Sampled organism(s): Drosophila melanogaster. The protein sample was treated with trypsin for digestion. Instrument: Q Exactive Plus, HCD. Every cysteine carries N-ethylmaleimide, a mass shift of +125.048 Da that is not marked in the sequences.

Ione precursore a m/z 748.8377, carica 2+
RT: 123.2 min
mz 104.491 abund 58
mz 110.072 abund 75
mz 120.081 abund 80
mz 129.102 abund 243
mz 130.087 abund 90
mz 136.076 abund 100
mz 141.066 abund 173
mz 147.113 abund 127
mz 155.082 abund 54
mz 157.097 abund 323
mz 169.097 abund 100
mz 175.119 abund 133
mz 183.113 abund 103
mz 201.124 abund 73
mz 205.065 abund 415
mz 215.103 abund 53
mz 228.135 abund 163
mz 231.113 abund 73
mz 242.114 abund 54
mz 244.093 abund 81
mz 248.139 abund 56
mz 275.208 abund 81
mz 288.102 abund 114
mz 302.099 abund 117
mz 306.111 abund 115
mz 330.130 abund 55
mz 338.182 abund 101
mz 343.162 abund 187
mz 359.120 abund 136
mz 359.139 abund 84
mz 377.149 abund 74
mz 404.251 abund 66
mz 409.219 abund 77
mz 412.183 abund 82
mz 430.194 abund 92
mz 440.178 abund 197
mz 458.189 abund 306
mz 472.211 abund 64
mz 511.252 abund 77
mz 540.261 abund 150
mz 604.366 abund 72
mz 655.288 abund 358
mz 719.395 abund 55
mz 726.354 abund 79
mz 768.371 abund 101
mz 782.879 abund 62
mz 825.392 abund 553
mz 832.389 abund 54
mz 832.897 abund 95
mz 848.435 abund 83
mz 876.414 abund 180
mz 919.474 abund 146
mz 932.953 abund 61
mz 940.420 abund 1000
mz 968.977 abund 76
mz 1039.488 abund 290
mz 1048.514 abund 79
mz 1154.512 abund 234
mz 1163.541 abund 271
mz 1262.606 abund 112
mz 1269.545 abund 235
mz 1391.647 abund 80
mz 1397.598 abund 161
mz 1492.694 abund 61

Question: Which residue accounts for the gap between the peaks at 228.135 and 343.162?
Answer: The gap equals 115.027 and corresponds to aspartate (D), which has a residue mass of 115.027.

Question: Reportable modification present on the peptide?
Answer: No modifications to list.

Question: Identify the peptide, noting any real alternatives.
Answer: VGADDVDGIDMAYR
Reliability: 0.99

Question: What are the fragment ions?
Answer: 175.119 [y1 +R]; 338.182 [y2 +Y]; 409.219 [y3 +A]; 540.261 [y4 +M]; 655.288 [y5 +D]; 768.371 [y6 +I]; 825.392 [y7 +G]; 940.420 [y8 +D]; 1039.488 [y9 +V]; 1154.512 [y10 +D]; 1269.545 [y11 +D]; 1397.598 [y13 +GA]; 157.097 [b2 +VG]; 228.135 [b3 +A]; 343.162 [b4 +D]; 458.189 [b5 +D]; 440.178 [b5-H2O]; 129.102 [a2]; 430.194 [a5]; 215.103 [internal DV]; 244.093 [internal GAD]; 302.099 [internal ADD]; 330.130 [internal DDV]; 359.120 [internal GADD]; 136.076 [Imm-Y]

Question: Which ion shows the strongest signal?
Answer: The identity of the m/z 940.420 peak is y8: the last 8 residues (DGIDMAYR), charge 1+.

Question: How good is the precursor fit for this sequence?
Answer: Since the calculated m/z is 748.8379, the error works out to -0.3 ppm.

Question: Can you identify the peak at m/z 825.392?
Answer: Peak m/z 825.392 -> y7: the last 7 residues (GIDMAYR), charge 1+.

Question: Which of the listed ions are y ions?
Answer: y1, y2, y3, y4, y5, y6, y7, y8, y9, y10, y11 and y13.